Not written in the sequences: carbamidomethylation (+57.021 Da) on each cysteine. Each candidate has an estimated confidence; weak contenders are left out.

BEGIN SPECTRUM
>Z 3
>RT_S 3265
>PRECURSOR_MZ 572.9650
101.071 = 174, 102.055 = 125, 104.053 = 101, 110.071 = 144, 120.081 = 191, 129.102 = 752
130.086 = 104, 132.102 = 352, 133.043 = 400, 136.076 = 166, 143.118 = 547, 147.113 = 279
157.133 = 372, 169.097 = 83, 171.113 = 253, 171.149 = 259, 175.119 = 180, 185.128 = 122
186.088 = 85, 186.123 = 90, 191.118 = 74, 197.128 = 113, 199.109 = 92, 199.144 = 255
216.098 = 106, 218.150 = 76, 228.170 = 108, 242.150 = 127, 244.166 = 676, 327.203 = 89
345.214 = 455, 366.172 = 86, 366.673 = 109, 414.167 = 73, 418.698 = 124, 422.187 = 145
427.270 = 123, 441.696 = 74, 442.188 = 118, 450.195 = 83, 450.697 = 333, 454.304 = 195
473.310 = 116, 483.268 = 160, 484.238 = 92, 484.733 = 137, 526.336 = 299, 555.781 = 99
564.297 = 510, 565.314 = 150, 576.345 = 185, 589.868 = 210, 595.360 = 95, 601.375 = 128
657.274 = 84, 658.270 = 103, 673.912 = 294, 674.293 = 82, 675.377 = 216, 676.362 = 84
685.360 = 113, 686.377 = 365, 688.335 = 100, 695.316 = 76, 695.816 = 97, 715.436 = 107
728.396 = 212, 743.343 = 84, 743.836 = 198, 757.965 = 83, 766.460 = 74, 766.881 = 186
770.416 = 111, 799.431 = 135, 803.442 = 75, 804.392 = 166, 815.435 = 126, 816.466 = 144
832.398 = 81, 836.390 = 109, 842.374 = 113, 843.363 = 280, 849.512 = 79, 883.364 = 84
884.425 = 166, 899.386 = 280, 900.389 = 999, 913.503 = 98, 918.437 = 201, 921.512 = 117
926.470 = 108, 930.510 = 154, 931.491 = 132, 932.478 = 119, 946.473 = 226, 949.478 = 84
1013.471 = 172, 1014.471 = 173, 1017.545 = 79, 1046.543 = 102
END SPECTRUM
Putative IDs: {"KAIGGVCLNEGCIPTK": "highly likely, 90%"}
Monoisotopic mass: 1715.8699 Da
Mass error: +1.9 ppm
Share of listed intensity explained: 19%
Bonds covered: 7 of 15
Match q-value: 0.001
Measured neutral mass: 1715.873 Da
Stretches of unproven order: K1-G5, E10-I13, P14-T15
Annotation: 102.055 imm(E), 129.102 y1-H2O, 130.086 y1-NH3, 133.043 imm(C(cam)), 147.113 y1, 327.203 y3-H2O, 345.214 y3, 427.270 b5, 526.336 b6, 686.377 b7, 804.392 y7, 913.503 b9, 918.437 y8

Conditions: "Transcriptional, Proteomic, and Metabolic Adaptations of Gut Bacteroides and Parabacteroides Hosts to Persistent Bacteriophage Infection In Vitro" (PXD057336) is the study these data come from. Proteolysis: trypsin. Spectra were acquired by HCD fragmentation; the instrument was Orbitrap Exploris 480.